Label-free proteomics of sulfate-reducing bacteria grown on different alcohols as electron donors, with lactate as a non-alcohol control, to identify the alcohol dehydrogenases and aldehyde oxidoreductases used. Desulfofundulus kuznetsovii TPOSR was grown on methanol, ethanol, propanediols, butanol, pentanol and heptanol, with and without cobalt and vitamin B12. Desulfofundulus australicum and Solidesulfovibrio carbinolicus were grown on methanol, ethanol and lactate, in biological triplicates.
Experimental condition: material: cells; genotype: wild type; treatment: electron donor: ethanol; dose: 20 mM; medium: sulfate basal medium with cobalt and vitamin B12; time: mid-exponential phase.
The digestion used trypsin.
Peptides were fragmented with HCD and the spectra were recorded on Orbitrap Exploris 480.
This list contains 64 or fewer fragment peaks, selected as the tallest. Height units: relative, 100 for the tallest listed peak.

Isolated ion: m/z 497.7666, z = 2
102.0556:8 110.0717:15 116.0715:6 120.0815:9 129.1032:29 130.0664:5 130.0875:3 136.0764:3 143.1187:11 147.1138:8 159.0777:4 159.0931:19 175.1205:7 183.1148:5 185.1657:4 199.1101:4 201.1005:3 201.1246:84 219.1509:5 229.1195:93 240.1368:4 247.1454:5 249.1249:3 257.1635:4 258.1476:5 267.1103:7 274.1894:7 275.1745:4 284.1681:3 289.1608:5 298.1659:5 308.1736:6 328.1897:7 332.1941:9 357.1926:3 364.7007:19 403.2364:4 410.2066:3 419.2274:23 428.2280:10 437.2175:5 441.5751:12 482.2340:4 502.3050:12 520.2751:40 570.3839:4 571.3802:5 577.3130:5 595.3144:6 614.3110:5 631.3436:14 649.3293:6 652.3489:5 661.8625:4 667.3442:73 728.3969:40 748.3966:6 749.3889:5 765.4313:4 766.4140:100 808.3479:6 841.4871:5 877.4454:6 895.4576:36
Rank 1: VEVFTSGQK (0.99)
Mods: none | Elemental formula: C44H71N11O15 | Monoisotopic mass: 993.5131 Da | Precursor mass error: +5.6 ppm | Intensity explained: 66% | Stretches of unproven order: none
Labelled peaks: imm(E) at 102.0556; imm(F) at 120.0815; y1-H2O at 129.1032; y1-NH3 at 130.0875; y1 at 147.1138; a2 at 201.1246; int VF-CO at 219.1509; b2 at 229.1195; int VF at 247.1454; int FT at 249.1249; y2-H2O at 257.1635; y2-NH3 at 258.1476; y2 at 275.1745; b3 at 328.1897; y3 at 332.1941; y4 at 419.2274; y5 at 520.2751; y6-H2O at 649.3293; y6 at 667.3442; y7-H2O at 748.3966; y7-NH3 at 749.3889; y7 at 766.4140; y8-H2O at 877.4454; y8 at 895.4576
Apparently also in the isolation window: AVHESKLPEVEVR (3+), giving y1 at 175.1205; y2 at 274.1894; b3 at 308.1736; b4 at 437.2175; y4 at 502.3050; y5 at 631.3436; b6 at 652.3489; y6 at 728.3969; b7 at 765.4313; y7 at 841.4871